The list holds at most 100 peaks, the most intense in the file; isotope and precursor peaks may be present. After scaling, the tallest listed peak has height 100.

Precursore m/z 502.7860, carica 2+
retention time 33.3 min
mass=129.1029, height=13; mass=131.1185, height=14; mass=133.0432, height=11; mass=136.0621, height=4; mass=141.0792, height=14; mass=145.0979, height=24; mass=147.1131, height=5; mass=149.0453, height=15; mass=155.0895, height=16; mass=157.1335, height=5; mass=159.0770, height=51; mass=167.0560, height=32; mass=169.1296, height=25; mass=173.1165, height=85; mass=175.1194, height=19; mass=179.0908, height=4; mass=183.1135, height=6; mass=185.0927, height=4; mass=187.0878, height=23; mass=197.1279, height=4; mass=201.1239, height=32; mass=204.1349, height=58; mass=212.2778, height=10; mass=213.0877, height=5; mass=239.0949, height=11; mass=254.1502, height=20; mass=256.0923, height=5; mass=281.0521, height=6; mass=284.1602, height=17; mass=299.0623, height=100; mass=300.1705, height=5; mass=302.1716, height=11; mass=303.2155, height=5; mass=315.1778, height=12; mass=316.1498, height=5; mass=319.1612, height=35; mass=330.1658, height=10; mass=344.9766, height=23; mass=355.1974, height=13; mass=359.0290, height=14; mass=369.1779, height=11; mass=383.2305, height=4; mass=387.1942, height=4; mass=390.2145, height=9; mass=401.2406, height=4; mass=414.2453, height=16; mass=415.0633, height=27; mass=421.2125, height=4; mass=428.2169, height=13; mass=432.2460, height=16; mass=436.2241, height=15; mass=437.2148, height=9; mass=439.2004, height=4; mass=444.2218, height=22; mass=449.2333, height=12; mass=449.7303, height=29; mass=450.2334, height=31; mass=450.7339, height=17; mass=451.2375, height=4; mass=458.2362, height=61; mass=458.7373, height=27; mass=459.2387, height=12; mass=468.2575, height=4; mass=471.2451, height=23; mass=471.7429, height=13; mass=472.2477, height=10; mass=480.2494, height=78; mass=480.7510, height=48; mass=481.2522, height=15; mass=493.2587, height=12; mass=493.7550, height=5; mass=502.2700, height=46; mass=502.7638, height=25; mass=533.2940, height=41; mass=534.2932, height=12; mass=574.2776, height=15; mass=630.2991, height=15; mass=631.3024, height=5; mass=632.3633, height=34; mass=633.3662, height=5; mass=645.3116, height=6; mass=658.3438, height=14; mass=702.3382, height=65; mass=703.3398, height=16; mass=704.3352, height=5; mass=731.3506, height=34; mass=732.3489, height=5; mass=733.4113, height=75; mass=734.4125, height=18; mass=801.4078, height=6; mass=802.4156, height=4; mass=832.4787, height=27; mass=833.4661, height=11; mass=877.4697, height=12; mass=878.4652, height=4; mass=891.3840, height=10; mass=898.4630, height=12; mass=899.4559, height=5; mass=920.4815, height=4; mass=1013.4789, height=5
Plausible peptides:
#1 ATVTVTIDGK (prob. 0.99)
Elemental formula: C43H77N11O16 | Intensity explained: 23% | Protein: Cell division protein ZapA (BruAb1_1709, Q57BF6) | Residues: 2-11 | Precursor neutral mass: 1003.557 Da
Ion assignments: {"733.4113": "y7", "204.1349": "y2", "533.2940": "y5", "319.1612": "y3", "632.3633": "y6", "832.4787": "y8", "145.0979": "a2", "254.1502": "b3-H2O", "734.4125": "y7 M+1", "284.1602": "internal TVT-H2O", "432.2460": "y4", "129.1029": "y1-H2O", "355.1974": "b4-H2O", "534.2932": "y5 M+1", "302.1716": "internal TVT", "330.1658": "internal TID", "633.3662": "y6 M+1", "147.1131": "y1", "401.2406": "internal TVTV"}

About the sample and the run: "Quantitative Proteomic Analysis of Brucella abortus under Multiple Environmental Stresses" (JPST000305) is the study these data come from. Biological source: Brucella abortus. Sample conditions: strain: 104-M; material: cells. For digestion, trypsin was used. The instrument was Q Exactive.